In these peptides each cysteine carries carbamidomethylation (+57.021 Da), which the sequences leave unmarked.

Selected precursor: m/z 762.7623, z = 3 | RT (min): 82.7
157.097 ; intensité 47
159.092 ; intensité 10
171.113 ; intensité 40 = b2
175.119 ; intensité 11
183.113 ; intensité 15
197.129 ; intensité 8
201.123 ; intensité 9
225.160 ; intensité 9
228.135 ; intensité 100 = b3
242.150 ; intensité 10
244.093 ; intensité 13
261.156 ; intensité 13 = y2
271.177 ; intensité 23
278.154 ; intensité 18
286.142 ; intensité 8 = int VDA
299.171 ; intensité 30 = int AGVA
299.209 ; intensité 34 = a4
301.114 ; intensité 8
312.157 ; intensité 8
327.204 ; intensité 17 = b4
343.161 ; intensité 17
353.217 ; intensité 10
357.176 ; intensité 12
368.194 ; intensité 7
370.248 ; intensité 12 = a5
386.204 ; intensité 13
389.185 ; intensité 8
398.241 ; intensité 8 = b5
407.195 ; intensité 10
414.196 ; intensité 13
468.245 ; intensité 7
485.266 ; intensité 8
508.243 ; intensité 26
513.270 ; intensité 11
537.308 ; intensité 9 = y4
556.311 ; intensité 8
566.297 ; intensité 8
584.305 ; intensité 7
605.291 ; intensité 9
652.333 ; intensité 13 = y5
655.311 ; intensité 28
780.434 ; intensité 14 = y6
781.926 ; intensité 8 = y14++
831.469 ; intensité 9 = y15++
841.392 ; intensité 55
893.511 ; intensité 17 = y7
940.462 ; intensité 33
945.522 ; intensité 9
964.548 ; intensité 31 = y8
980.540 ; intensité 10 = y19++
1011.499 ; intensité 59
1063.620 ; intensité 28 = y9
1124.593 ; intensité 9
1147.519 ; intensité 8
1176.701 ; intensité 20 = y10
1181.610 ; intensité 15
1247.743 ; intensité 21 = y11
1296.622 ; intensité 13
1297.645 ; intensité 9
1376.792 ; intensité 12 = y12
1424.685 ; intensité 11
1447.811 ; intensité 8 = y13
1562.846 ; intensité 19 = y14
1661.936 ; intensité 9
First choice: VAGVAGGLVDAEALVALKDYLNK (firm, 99%)
Calculated monoisotopic mass: 2285.2631 Da
Mass error: +0.9 ppm
Backbone bonds with an ion: 17 of 22
From protein: NADH-ubiquinone oxidoreductase 75 kDa subunit, mitochondrial (DPMN_161257, A0A9D4IPI0)
Protein's organism: Dreissena polymorpha
Neutral mass: 2285.265 Da
Residues the ladder does not order: V1-A2, G6-L8, Y20-L21, N22-K23
Probable co-eluting peptide: VGADGLAVWFTEMK, 2+, precursor 762.38. Ions: b2 157.097, y2 278.154, b4 343.161, y3 407.195, y4 508.243, b6 513.270, b7 584.305, y5 655.311, y6 841.392, y7 940.462, y8 1011.499, y10 1181.610, y13 1424.685

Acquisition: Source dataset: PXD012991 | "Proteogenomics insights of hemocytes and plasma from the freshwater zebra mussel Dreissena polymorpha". The sample analysed here came from Dreissena polymorpha. Peptides were generated by digestion with trypsin. Data acquired on Q Exactive.